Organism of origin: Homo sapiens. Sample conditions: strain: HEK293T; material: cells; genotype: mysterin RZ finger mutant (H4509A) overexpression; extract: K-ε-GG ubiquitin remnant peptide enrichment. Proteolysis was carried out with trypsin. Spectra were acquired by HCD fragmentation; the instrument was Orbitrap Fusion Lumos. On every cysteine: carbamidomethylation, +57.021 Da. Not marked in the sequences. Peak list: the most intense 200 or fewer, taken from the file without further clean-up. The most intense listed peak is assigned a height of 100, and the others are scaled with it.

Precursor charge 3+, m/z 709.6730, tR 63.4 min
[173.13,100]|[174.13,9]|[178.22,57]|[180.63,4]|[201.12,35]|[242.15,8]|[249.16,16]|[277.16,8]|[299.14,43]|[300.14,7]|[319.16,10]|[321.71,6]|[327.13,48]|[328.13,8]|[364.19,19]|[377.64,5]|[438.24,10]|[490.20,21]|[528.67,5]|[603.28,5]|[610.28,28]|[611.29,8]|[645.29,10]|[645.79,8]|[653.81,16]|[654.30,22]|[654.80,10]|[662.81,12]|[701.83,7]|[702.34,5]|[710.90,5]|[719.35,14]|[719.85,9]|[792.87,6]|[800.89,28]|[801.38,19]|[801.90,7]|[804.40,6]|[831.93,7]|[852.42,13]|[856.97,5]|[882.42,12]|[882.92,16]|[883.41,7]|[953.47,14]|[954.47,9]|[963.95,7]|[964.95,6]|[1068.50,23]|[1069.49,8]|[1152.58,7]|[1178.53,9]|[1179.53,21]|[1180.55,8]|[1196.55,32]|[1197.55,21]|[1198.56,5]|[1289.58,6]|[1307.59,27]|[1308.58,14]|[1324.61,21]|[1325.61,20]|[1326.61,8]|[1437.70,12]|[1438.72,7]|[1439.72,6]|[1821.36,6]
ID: SLYYYIQQDTK(+114.04)GDYQK, 99%
Modified residues: a diglycine remnant of ubiquitin on K11
Chemical formula: C96H139N23O32
Mass error: +0.7 ppm
Backbone bonds with an ion: 11 of 15
Fragment assignments: 173.13: a2; 174.13: a2 iso1; 201.12: b2; 242.15: int(IQ); 249.16: int(LY-CO); 277.16: int(LY); 299.14: int(YY-CO); 300.14: int(YY-CO) iso1; 327.13: int(YY); 364.19: b3; 438.24: y3; 490.20: int(YYY); 603.28: int(LYYY); 610.28: y5; 611.29: y5 iso1; 653.81: y10-H2O^2+; 654.30: y10-NH3^2+; 654.80: y10-NH3^2+ iso1; 662.81: y10^2+; 719.35: y11^2+; 719.85: y11^2+ iso1; 800.89: y12^2+; 801.38: y12^2+ iso1; 852.42: y6; 882.42: y13^2+; 882.92: y13^2+ iso1; 953.47: y7; 954.47: y7 iso1; 963.95: y14^2+; 1068.50: y8; 1178.53: y9-H2O; 1179.53: y9-NH3; 1196.55: y9; 1197.55: y9 iso1; 1198.56: y9 iso2; 1307.59: y10-NH3; 1324.61: y10; 1325.61: y10 iso1; 1326.61: y10 iso2; 1437.70: y11